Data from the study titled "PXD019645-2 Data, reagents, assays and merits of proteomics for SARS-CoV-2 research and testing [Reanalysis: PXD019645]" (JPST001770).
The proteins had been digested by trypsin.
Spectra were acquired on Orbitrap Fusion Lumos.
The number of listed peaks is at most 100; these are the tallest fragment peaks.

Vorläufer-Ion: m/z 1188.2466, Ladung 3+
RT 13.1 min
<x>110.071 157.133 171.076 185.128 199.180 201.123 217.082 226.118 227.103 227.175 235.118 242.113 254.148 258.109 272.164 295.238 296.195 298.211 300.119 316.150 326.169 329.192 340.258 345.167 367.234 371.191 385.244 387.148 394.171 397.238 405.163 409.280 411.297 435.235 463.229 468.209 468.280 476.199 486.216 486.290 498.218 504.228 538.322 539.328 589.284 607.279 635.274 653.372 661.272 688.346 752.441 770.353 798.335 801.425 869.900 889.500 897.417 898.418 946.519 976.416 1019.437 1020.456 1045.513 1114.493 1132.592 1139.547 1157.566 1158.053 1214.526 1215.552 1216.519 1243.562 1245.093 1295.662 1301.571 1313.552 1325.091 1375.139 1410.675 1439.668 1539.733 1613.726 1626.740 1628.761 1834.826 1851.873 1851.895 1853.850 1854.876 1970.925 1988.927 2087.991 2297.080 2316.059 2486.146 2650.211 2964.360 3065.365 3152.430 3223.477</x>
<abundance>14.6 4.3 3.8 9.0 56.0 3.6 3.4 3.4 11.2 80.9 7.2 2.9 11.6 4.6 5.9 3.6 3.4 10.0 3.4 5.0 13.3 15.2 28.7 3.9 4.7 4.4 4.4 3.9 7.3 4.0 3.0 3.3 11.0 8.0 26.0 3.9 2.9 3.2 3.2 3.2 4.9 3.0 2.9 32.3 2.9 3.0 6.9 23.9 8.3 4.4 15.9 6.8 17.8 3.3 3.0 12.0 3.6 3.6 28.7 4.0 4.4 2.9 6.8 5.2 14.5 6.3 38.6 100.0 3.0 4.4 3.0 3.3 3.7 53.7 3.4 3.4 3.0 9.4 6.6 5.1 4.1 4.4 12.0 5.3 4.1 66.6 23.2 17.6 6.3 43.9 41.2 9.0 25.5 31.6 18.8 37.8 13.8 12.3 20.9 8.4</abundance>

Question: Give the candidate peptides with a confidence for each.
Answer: LLLASTSEVYGDPEVHPQSEDYWGHVNPIGPR (near certain)

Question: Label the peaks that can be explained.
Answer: 329.192 (y3); 539.328 (y5); 653.372 (y6); 752.441 (y7); 889.500 (y8); 946.519 (y9); 1132.592 (y10); 1295.662 (y11); 1410.675 (y12); 1539.733 (y13); 1626.740 (y14); 1851.873 (y16); 1988.927 (y17); 2087.991 (y18); 1157.566 (y20²⁺); 2486.146 (y22); 1243.562 (y22²⁺); 1325.091 (y23²⁺); 2964.360 (y26); 3065.365 (y27); 3152.430 (y28); 3223.477 (y29); 227.175 (b2); 340.258 (b3); 411.297 (b4); 1834.826 (y16-NH3); 1970.925 (y17-H2O); 2297.080 (y20-NH3); 199.180 (a2); 157.133 (internal-LA-CO); 185.128 (internal-LA); 217.082 (internal-SE); 226.118 (internal-PQ); 227.103 (internal-PE); 235.118 (internal-HP); 298.211 (internal-LLA); 316.150 (internal-SEV); 326.169 (internal-PEV); 385.244 (internal-LLAS); 405.163 (internal-STSE); 463.229 (internal-PEVH); 110.071 (imm(H))

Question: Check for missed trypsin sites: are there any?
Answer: None were missed.

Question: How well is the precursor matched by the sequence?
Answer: The calculated value is m/z 1188.2461, and the resulting error is +0.4 ppm.

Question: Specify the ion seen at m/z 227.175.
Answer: What appears at m/z 227.175 is b2, namely the first 2 residues (LL), charge 1+.